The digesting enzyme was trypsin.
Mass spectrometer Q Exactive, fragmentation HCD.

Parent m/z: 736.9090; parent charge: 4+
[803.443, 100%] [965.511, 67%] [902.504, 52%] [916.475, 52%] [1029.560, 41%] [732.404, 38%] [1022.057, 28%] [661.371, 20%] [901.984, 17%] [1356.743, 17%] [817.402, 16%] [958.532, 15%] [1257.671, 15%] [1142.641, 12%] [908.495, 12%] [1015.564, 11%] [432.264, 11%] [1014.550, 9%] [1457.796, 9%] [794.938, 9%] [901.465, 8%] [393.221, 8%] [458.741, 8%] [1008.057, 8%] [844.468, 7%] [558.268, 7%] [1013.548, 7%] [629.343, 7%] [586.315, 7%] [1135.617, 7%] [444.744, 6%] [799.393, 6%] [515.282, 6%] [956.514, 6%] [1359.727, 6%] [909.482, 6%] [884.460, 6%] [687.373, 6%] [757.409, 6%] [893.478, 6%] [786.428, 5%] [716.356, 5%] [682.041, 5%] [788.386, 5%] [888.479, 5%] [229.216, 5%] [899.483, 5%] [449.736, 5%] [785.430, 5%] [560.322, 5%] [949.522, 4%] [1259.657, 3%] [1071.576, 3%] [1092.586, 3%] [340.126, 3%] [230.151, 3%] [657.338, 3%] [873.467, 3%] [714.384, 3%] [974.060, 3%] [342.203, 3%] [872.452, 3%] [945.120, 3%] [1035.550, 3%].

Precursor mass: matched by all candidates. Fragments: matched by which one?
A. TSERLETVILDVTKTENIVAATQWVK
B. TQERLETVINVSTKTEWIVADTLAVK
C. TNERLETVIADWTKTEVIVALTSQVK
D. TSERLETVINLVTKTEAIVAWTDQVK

A

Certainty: firm
Matched peaks:
803.443  y7
965.511  b17++
902.504  y8
916.475  b8
1029.560  b9
732.404  y6
1022.057  b18++
661.371  y5
901.984  y16++
1356.743  b12
817.402  b7
958.532  y17++
1257.671  b11
1142.641  b10
908.495  b16++
432.264  y3
1457.796  b13
794.938  y14++
393.221  y7-H2O++
458.741  b8++
844.468  y15++
1013.548  b18-NH3++
629.343  b11++
799.393  b7-H2O
515.282  b9++
956.514  b17-H2O++
1359.727  y12
893.478  y16-NH3++
786.428  y7-NH3
716.356  b6
888.479  a8
899.483  b16-H2O++
449.736  b8-H2O++
785.430  y7-H2O
560.322  y4
949.522  y17-H2O++
1071.576  b19++
230.151  internal TK
714.384  y6-H2O
342.203  internal ILD